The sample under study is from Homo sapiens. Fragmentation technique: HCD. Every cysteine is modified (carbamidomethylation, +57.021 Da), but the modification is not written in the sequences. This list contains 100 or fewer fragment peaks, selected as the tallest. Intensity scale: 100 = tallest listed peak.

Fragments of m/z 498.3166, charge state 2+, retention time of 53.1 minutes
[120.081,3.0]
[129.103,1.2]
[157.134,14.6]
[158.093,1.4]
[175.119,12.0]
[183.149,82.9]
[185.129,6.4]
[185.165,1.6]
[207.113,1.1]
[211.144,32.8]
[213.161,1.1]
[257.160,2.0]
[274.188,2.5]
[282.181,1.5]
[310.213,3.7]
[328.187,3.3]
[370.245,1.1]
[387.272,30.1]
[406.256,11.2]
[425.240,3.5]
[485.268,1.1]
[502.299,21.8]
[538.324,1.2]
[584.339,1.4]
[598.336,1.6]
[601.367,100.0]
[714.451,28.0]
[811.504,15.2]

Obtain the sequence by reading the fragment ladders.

At charge 2+, a precursor m/z of 498.3166 gives a neutral mass of 994.619 Da.

y series read C-terminus first; origin at water plus a proton (19.018):
y1 175.119: +156.101 = R
y2 274.188: +99.069 = V
y3 387.272: +113.084 = L/I
y4 502.299: +115.027 = D
y5 601.367: +99.068 = V
y6 714.451: +113.084 = L/I
y7 811.504: +97.053 = P
Remainder from the last y ion to MH+: 184.12 = perhaps A + L/I (order unknown)

b-ion series, N-terminus onward, starting at 1.007 (a proton):
b2 185.129: +184.122 = perhaps A + L/I (order unknown)
b3 282.181: +97.052 = P

Putting the steps together: [gap 184.122]PLVDLVR. This is not a full sequence. Leu and Ile weigh the same, so both are written L.

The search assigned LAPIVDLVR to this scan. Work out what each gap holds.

- LA: calculated 184.121, observed 184.122
Total: 994.618 Da calculated, 994.619 Da from the precursor.

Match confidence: 99%
What each peak is:
  157.134 a2
  158.093 y1-NH3
  175.119 y1
  183.149 int. PI-CO
  185.129 b2
  185.165 int. IV-CO
  211.144 int. PI
  213.161 int. IV
  257.160 y2-NH3
  274.188 y2
  282.181 b3
  310.213 int. PIV
  328.187 int. IVD
  370.245 y3-NH3
  387.272 y3
  406.256 y7++
  425.240 int. PIVD
  485.268 y4-NH3
  502.299 y4
  538.324 int. PIVDL
  584.339 y5-NH3
  601.367 y5
  714.451 y6
  811.504 y7